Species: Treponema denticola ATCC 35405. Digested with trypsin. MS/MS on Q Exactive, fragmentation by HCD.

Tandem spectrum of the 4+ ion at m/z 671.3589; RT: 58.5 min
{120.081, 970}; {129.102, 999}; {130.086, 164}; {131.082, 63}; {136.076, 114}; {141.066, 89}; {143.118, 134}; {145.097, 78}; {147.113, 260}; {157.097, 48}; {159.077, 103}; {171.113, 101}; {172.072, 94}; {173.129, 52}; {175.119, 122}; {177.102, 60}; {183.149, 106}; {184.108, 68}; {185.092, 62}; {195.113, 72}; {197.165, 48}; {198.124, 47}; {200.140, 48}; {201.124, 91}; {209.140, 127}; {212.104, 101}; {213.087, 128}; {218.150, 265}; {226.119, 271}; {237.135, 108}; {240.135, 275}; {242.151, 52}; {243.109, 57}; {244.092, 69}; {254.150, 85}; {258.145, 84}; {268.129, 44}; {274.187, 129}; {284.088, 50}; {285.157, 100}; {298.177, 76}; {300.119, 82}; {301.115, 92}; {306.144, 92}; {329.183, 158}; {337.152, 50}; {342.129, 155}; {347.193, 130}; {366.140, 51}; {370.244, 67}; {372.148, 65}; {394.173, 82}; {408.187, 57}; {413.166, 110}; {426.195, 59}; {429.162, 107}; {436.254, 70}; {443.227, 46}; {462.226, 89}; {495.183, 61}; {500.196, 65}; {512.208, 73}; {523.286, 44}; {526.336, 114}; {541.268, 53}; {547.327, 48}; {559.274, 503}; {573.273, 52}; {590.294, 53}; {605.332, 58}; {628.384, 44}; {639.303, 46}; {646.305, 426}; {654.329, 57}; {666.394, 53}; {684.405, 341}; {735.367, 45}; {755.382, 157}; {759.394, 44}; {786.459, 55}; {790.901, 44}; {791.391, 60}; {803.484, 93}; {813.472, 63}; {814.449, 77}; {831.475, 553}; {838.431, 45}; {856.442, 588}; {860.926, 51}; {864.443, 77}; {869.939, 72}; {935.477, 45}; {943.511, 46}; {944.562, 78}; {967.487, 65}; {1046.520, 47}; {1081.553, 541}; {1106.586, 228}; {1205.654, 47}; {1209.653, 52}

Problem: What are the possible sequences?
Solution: KIQGVTGFLGTAGNEKPQPISPDEAK (0.99)

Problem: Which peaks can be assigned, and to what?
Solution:
ion	m/z
y1	147.113
y2	218.150
y3	347.193
y5	559.274
y6	646.305
y7	759.394
y8	856.442
y10	1081.553
y11	1209.653
y11(2+)	605.332
y14(2+)	755.382
y15(2+)	790.901
y17(2+)	869.939
b3	370.244
b5	526.336
b7	684.405
b8	831.475
b9	944.562
y1-H2O	129.102
y1-NH3	130.086
y2-H2O	200.140
y2-NH3	201.124
y3-H2O	329.183
y5-H2O	541.268
y8-H2O	838.431
y17-H2O(2+)	860.926
b7-H2O	666.394
b8-NH3	814.449
a8	803.484
int. TG-CO	131.082
int. TG-H2O	141.066
int. LG-CO	143.118
int. GV	157.097
int. TG	159.077
int. LG	171.113
int. GN	172.072
int. SP	185.092
int. PQ-CO	198.124
int. PD	213.087
int. PQ	226.119
int. EK-H2O	240.135
int. IQ	242.151
int. AGN	243.109
int. NE	244.092
int. EK	258.145
int. QGV	285.157
int. PIS	298.177
int. SPD	300.119
int. GNE	301.115
int. TGF	306.144
int. PDE	342.129
int. PDEA	413.166
int. SPDE	429.162
int. PQPI	436.254
int. PQPIS	523.286
int. PISPDE	639.303
imm F	120.081

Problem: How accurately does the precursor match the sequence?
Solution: Against the calculated m/z of 671.3579, the error is +1.5 ppm.

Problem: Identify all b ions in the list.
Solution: b3, b5, b7, b8 and b9.